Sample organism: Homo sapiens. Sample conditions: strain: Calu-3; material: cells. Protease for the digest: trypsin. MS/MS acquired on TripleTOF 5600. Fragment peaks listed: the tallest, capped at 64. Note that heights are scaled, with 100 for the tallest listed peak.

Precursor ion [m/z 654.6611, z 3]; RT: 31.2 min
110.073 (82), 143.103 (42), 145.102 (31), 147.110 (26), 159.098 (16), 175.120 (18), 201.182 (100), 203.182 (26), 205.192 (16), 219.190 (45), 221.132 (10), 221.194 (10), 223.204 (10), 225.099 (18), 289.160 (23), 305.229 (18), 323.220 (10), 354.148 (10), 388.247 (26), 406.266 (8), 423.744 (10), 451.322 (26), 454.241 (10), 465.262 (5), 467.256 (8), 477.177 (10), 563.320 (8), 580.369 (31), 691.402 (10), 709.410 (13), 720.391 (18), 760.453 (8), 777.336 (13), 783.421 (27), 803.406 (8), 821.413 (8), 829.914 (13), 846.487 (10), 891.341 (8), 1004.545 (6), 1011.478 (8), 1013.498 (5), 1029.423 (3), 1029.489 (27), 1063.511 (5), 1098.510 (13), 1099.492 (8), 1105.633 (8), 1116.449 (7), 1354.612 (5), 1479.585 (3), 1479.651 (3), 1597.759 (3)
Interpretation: [iTRAQ8plex]-TFTEMDSHEEK[iTRAQ8plex] (prob. 99%)
Elemental formula: C70[13C]14H132N20[15N]2O29S
Calculated mass: 1960.9662 Da
Precursor mass error: -2.4 ppm
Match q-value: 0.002
Neutral mass: 1960.961 Da
Annotation:
110.073: Imm-H
406.266: b1+
423.744: y4++
451.322: y1+
467.256: y5++
580.369: y2+
691.402: y3-H2O+
709.410: y3+
783.421: b4+
846.487: y4+
1011.478: b6-H2O+
1029.489: b6+
1098.510: b7-H2O+